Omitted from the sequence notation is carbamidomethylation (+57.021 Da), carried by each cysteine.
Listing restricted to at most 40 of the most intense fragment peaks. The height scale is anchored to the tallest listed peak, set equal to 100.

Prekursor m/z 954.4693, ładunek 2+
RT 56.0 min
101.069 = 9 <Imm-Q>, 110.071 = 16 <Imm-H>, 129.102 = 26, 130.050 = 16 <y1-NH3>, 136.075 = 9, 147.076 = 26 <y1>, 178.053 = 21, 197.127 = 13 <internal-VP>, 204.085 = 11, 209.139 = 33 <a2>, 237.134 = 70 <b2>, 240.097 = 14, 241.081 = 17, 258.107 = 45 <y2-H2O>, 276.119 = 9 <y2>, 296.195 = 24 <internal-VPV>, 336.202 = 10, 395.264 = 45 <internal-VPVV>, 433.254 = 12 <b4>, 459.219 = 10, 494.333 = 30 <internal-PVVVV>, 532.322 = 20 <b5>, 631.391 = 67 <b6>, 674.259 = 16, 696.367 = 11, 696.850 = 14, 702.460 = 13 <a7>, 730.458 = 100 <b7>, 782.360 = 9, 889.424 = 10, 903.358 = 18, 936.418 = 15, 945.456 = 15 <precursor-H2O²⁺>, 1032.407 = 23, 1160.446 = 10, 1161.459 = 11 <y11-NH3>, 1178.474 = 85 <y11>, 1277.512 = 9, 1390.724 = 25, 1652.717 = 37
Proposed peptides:
- HVPVVVVPEGSTSDTQEQ (prob. 0.90)
Formula: C81H130N22O31; Calculated monoisotopic mass: 1906.9272 Da; Precursor mass error: -1.7 ppm; Bonds covered: 7 of 17; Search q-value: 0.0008; Source protein: Dolichyl-diphosphooligosaccharide--protein glycosyltransferase subunit 2 (Rpn2, Q9DBG6); Organism: Mus musculus; Observed mass: 1906.924 Da

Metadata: Origin (species): Mus musculus. FACS-sorted cells or tissue homogenised in 6 M guanidine HCl, 80% acetonitrile precipitation, HLB µElution SPE, reduction and alkylation; nano-flow LC-MS/MS on Q Exactive Plus, data-dependent acquisition, PEAKS identification. Undigested sample; no protease applied.